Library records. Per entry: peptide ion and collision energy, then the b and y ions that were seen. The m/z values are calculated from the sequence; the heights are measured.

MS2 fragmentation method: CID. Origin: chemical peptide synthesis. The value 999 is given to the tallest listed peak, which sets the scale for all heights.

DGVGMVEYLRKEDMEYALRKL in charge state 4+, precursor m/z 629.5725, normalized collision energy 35
#1 173.06   1 <b2>
#2 255.17   18 <y6(3+)>
#3 260.20   28 <y2>
#4 265.19   24 <y4(2+)>
#5 272.12   652 <b3>
#6 298.18   12 <y7(3+)>
#7 300.71   39 <y5(2+)>
#8 329.15   146 <b4>
#9 380.20   12 <y9(3+)>
#10 416.30   78 <y3>
#11 446.77   48 <y7(2+)>
#12 459.90   52 <b12(3+)>
#13 460.19   195 <b5>
#14 498.24   48 <b13(3+)>
#15 512.29   433 <y8(2+)>
#16 529.38   201 <y4>
#17 555.64   200 <y13(3+)>
#18 559.25   115 <b6>
#19 569.80   92 <y9(2+)>
#20 610.00   526 <y14(3+)>
#21 639.29   21 <b16(3+)>
#22 688.30   92 <b7>
#23 689.35   58 <b12(2+)>
#24 698.37   76 <y11(2+)>
#25 700.66   54 <b18(3+)>
#26 752.70   188 <b19(3+)>
#27 763.48   302 <y6>
#28 776.42   60 <y12(2+)>
#29 795.40   999 <b20(3+)>
#30 800.75   403 <y20(3+)>
#31 812.38   40 <b14(2+)>
#32 832.96   24 <y13(2+)>
#33 851.36   75 <b8>
#34 876.90   277 <b15(2+)>
#35 892.53   58 <y7>
#36 914.49   78 <y14(2+)>
#37 958.43   44 <b16(2+)>
#38 964.44   19 <b9>
#39 979.01   34 <y15(2+)>
#40 993.95   73 <b17(2+)>
#41 1023.57   107 <y8>
#42 1028.55   31 <y16(2+)>
#43 1050.49   1 <b18(2+)>
#44 1120.55   7 <b10>
#45 1122.58   8 <y18(2+)>
#46 1128.54   23 <b19(2+)>
#47 1138.59   20 <y9>
#48 1200.62   1 <y20(2+)>
#49 1248.64   1 <b11>
#50 1267.64   1 <y10>

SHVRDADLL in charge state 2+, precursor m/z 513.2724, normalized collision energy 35
#1 225.10   112 <b2>
#2 245.19   42 <y2>
#3 298.15   9 <b5(2+)>
#4 324.17   44 <b3>
#5 333.67   11 <b6(2+)>
#6 360.21   4 <y3>
#7 391.18   570 <b7(2+)>
#8 401.23   1 <y7(2+)>
#9 431.25   8 <y4>
#10 447.73   999 <b8(2+)>
#11 469.76   52 <y8(2+)>
#12 480.27   25 <b4>
#13 546.28   3 <y5>
#14 595.29   28 <b5>
#15 666.33   36 <b6>
#16 702.38   68 <y6>
#17 781.36   196 <b7>
#18 801.45   149 <y7>
#19 894.44   113 <b8>
#20 938.51   1 <y8>

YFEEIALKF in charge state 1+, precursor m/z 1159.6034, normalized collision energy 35
#1 407.27   35 <y3>
#2 440.18   87 <b3>
#3 478.30   118 <y4>
#4 569.22   210 <b4>
#5 591.39   106 <y5>
#6 682.31   165 <b5>
#7 720.43   68 <y6>
#8 753.35   999 <b6>
#9 849.47   47 <y7>
#10 866.43   567 <b7>
#11 994.52   97 <b8>
#12 996.54   14 <y8>

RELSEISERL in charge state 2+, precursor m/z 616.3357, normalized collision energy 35
#1 286.15   53 <b2>
#2 288.20   256 <y2>
#3 308.16   2 <b5(2+)>
#4 309.18   3 <y5(2+)>
#5 399.24   48 <b3>
#6 408.22   14 <b7(2+)>
#7 417.22   30 <y7(2+)>
#8 417.25   30 <y3>
#9 472.74   2 <b8(2+)>
#10 473.76   2 <y8(2+)>
#11 486.27   137 <b4>
#12 504.28   209 <y4>
#13 538.29   5 <y9(2+)>
#14 550.79   999 <b9(2+)>
#15 617.36   1 <y5>
#16 728.39   300 <b6>
#17 746.40   45 <y6>
#18 815.43   156 <b7>
#19 833.44   116 <y7>
#20 944.47   427 <b8>
#21 946.52   145 <y8>
#22 1075.56   143 <y9>
#23 1100.57   1 <b9>

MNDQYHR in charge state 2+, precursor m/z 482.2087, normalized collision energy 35
#1 175.12   308 <y1>
#2 246.09   362 <b2>
#3 302.15   28 <y4(2+)>
#4 312.18   625 <y2>
#5 359.67   253 <y5(2+)>
#6 361.12   315 <b3>
#7 395.15   38 <b6(2+)>
#8 416.69   999 <y6(2+)>
#9 475.24   822 <y3>
#10 489.18   14 <b4>
#11 603.30   609 <y4>
#12 652.24   97 <b5>
#13 718.33   876 <y5>
#14 789.30   328 <b6>
#15 832.37   313 <y6>

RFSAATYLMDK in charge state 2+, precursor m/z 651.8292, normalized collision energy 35
#1 262.14   288 <y2>
#2 304.18   5 <b2>
#3 317.67   15 <b6(2+)>
#4 391.21   14 <b3>
#5 393.18   306 <y3>
#6 399.20   16 <b7(2+)>
#7 455.74   42 <b8(2+)>
#8 456.73   1 <y8(2+)>
#9 462.25   50 <b4>
#10 500.24   9 <y9(2+)>
#11 506.26   220 <y4>
#12 533.28   206 <b5>
#13 573.78   6 <y10(2+)>
#14 578.78   20 <b10(2+)>
#15 634.33   490 <b6>
#16 669.33   118 <y5>
#17 770.38   138 <y6>
#18 797.39   607 <b7>
#19 841.41   31 <y7>
#20 910.48   999 <b8>
#21 912.45   49 <y8>
#22 999.48   45 <y9>
#23 1041.52   891 <b9>
#24 1146.55   113 <y10>
#25 1156.55   856 <b10>